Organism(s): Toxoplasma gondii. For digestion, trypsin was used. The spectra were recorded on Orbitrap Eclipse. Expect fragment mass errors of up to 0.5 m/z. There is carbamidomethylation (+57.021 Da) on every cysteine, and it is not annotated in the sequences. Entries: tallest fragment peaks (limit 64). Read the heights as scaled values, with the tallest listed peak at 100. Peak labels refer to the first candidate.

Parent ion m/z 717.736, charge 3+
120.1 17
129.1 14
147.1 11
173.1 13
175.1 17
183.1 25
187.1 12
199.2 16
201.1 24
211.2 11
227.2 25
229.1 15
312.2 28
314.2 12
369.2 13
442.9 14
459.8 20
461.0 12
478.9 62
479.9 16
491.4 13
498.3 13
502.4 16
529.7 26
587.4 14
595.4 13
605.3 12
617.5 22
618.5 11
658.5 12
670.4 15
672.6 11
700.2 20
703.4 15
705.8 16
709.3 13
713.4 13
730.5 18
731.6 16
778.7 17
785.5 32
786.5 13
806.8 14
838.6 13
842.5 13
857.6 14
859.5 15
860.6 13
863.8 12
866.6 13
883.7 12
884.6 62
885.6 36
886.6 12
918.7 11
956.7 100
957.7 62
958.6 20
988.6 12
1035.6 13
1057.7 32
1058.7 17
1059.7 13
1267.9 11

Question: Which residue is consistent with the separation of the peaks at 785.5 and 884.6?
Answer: A difference of 99.1 is observed; it matches valine (V), residue mass 99.1.

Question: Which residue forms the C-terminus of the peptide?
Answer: Arginine, written R.

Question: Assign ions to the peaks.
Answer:
  175.1 y1 +R
  502.4 y4 +TLI
  617.5 y5 +D
  730.5 y6 +L
  859.5 y7 +E
  956.7 y8 +P
  478.9 y8++
  1057.7 y9 +T
  529.7 y9++
  1267.9 y11 +PI
  670.4 b6
  785.5 b7 +D
  884.6 b8 +V
  442.9 b8++
  491.4 b9++ +P
  842.5 y7-NH3
  866.6 b8-H2O
  618.5 y5 isotope
  786.5 b7 isotope
  885.6 b8 isotope
  957.7 y8 isotope
  1058.7 y9 isotope

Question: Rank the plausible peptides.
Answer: KELVEADVPITPELDTLIR (99%)

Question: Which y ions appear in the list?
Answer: y1, y4, y5, y6, y7, y8, y9 and y11.